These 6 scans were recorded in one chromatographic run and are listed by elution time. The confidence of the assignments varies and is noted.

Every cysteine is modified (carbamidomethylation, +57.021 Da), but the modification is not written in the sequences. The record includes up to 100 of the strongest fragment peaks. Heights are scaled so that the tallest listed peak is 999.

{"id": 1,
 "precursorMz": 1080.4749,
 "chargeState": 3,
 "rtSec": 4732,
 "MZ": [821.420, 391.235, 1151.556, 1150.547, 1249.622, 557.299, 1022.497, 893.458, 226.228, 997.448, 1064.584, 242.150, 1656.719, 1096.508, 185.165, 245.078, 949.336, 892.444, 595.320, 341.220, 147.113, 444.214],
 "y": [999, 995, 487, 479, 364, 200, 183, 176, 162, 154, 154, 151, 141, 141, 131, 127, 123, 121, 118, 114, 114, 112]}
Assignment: VIQSEIQCAEESDEQDEVEEAPEGFPFK
Conf.: fairly high, 90%
Modified residues: only the fixed ones; Monoisotopic mass: 3238.4136 Da; Precursor error: -3.3 ppm; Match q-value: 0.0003; Protein: Mitochondrial glycoprotein family protein (LOC101257446, A0A3Q7FMB9); Position in protein: 75-102; Observed mass: 3238.403 Da; Order taken from the database: V1-Q3, S4-E5, I6-E17, E19-A21, P22-E23, G24-F25, P26-F27
Fragment assignments:
* 147.113 = y1
* 391.235 = y3
* 595.320 = y5
* 821.420 = y7
* 1150.547 = y10
* 1249.622 = y11
* 341.220 = b3
* 557.299 = b5
* 185.165 = a2
* 242.150 = internal IQ
* 245.078 = internal DE
* 1151.556 = y10 isotope

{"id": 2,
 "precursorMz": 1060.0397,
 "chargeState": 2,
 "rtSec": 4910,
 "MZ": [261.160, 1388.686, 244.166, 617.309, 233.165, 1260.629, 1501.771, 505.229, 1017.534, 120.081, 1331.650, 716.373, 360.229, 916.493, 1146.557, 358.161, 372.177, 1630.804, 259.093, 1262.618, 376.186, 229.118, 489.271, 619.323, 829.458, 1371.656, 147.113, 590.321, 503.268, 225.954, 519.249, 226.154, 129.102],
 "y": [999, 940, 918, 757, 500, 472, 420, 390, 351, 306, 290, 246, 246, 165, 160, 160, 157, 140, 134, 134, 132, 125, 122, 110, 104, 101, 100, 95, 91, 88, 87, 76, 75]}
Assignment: IFVEELGANETSLVNCVPK
Conf.: high, 99%
Modified residues: only the fixed ones; Monoisotopic mass: 2118.0667 Da; Precursor error: -0.9 ppm; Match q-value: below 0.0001; Protein: phosphoglucomutase (alpha-D-glucose-1,6-bisphosphate-dependent) (LOC101267885, A0A3Q7G087); Position in protein: 241-259; Observed mass: 2118.065 Da; Order taken from the database: I1-F2, N9-E10, C16-V17
Fragment assignments:
* 147.113 = y1
* 244.166 = y2
* 503.268 = y4
* 617.309 = y5
* 716.373 = y6
* 829.458 = y7
* 916.493 = y8
* 1017.534 = y9
* 1260.629 = y11
* 1331.650 = y12
* 1388.686 = y13
* 1501.771 = y14
* 1630.804 = y15
* 261.160 = b2
* 360.229 = b3
* 489.271 = b4
* 129.102 = y1-H2O
* 226.154 = y2-H2O
* 1371.656 = y13-NH3
* 233.165 = a2
* 229.118 = internal VE
* 259.093 = internal EE
* 358.161 = internal VEE
* 372.177 = internal EEL
* 376.186 = internal FVE
* 505.229 = internal FVEE
* 120.081 = imm(F)

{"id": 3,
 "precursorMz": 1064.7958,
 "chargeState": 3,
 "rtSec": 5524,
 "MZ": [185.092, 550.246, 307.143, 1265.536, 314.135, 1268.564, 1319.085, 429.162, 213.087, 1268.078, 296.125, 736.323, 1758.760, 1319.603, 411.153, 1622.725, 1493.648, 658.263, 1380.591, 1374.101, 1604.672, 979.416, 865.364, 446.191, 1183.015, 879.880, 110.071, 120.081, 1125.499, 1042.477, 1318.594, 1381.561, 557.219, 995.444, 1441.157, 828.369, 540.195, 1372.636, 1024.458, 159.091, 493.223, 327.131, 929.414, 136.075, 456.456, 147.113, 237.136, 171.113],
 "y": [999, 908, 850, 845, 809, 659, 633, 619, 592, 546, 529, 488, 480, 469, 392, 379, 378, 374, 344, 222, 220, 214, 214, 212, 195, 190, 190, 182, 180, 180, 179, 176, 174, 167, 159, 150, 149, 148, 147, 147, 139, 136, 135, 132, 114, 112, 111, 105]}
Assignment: DPTDQTGLDNFMVHQLDGTQNEWGWCK
Conf.: high, 99%
Modified residues: only the fixed ones; Monoisotopic mass: 3191.3713 Da; Precursor error: -1.8 ppm; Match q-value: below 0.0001; Protein: Enolase (PGH1, P26300); Position in protein: 82-108; Observed mass: 3191.366 Da; Order taken from the database: D1-P2, G7-L8, N10-M12, H14-Q15, L16-D17, G18-Q20
Fragment assignments:
* 147.113 = y1
* 307.143 = y2
* 493.223 = y3
* 550.246 = y4
* 736.323 = y5
* 865.364 = y6
* 979.416 = y7
* 1265.536 = y10
* 1493.648 = y12
* 1758.760 = y14
* 879.880 = y14++
* 929.414 = y15++
* 1125.499 = y18++
* 1183.015 = y19++
* 1268.078 = y21++
* 1318.594 = y22++
* 213.087 = b2
* 314.135 = b3
* 429.162 = b4
* 557.219 = b5
* 658.263 = b6
* 828.369 = b8
* 1604.672 = y13-NH3
* 1374.101 = y23-NH3++
* 296.125 = b3-H2O
* 411.153 = b4-H2O
* 540.195 = b5-NH3
* 185.092 = a2
* 171.113 = internal GL
* 237.136 = internal VH
* 446.191 = internal TDQT
* 110.071 = imm(H)
* 120.081 = imm(F)
* 159.091 = imm(W)

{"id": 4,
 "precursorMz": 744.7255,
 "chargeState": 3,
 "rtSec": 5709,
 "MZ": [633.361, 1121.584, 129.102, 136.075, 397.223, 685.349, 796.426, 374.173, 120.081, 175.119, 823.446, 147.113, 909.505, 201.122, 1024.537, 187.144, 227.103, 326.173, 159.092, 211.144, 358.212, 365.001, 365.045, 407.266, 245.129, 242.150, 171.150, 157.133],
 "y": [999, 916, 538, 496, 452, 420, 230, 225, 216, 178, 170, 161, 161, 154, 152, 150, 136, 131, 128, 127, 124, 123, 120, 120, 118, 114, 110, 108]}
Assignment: CKPWLIQNAPDLYPEFLK
Conf.: fairly high, 90%
Modified residues: only the fixed ones; Monoisotopic mass: 2231.1449 Da; Precursor error: +4.4 ppm; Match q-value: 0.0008; Protein: Translation machinery-associated protein 22 (LOC101268202, A0A3Q7HB13); Position in protein: 32-49; Observed mass: 2231.155 Da; Order taken from the database: C1-L5, I6-A9, P14-E15, F16-L17
Fragment assignments:
* 147.113 = y1
* 407.266 = y3
* 633.361 = y5
* 796.426 = y6
* 909.505 = y7
* 1024.537 = y8
* 1121.584 = y9
* 685.349 = b5
* 129.102 = y1-H2O
* 227.103 = internal PE
* 242.150 = internal IQ
* 326.173 = internal PDL
* 374.173 = internal PEF
* 397.223 = internal PWL
* 120.081 = imm(F)
* 136.075 = imm(Y)
* 159.092 = imm(W)

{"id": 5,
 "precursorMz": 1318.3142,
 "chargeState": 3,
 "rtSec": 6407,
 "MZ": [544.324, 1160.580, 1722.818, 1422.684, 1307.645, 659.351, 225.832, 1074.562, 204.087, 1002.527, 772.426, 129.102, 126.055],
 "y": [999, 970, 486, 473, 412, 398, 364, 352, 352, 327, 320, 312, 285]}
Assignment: TKPNNPLFGSSLIEYAQIEQWNDFSATEIDANIAR
Conf.: low, 60%
Other candidates: something unlisted (low, 40%)
Observed mass: 3951.921 Da
Fragment assignments:
* 544.324 = y5
* 659.351 = y6
* 772.426 = y7
* 1002.527 = y9
* 1160.580 = y11
* 1307.645 = y12
* 1422.684 = y13
* 1722.818 = y15

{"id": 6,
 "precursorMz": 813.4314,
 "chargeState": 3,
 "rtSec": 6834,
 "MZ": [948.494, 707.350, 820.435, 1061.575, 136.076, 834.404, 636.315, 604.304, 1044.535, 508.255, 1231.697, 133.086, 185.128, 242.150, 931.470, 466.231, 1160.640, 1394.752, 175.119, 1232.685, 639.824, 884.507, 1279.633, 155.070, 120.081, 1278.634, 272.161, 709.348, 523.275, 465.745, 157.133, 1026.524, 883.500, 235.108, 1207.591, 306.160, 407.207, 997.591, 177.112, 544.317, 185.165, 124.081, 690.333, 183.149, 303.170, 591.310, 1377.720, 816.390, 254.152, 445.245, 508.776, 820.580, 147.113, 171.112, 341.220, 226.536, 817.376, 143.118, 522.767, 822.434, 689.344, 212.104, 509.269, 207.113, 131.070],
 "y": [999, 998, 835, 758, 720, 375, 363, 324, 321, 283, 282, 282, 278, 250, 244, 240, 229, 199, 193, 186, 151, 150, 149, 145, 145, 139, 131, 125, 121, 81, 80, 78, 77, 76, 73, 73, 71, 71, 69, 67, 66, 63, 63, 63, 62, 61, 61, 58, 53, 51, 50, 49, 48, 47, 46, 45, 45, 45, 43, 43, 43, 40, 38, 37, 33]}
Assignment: LASYGVENPLYAVIQLAQTTMR
Conf.: high, 99%
Modified residues: none; Monoisotopic mass: 2437.2675 Da; Precursor error: +2.0 ppm; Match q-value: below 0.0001; Observed mass: 2437.272 Da; Order taken from the database: L1-A2, Y4-V6, E7-N8, P9-L10
Fragment assignments:
* 175.119 = y1
* 306.160 = y2
* 407.207 = y3
* 508.255 = y4
* 636.315 = y5
* 707.350 = y6
* 820.435 = y7
* 948.494 = y8
* 1061.575 = y9
* 1160.640 = y10
* 1231.697 = y11
* 1394.752 = y12
* 185.128 = b2
* 272.161 = b3
* 591.310 = b6
* 834.404 = b8
* 1044.535 = b10
* 1207.591 = b11
* 1278.634 = b12
* 1377.720 = b13
* 689.344 = y6-H2O
* 690.333 = y6-NH3
* 465.745 = y8-H2O++
* 466.231 = y8-NH3++
* 254.152 = b3-H2O
* 816.390 = b8-H2O
* 817.376 = b8-NH3
* 1026.524 = b10-H2O
* 157.133 = a2
* 143.118 = internal AV-CO
* 171.112 = internal AV
* 207.113 = internal YA-CO
* 212.104 = internal NP
* 235.108 = internal YA
* 242.150 = internal IQ
* 341.220 = internal VIQ
* 445.245 = internal PLYA
* 544.317 = internal PLYAV
* 136.076 = imm(Y)
* 1279.633 = b12 isotope

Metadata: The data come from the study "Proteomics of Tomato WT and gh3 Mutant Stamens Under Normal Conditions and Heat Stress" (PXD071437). This one is from Solanum lycopersicum. Sample details: strain: Micro-Tom; material: stamens from 10 mm floral buds. Digest: trypsin. Acquisition was done on Q Exactive.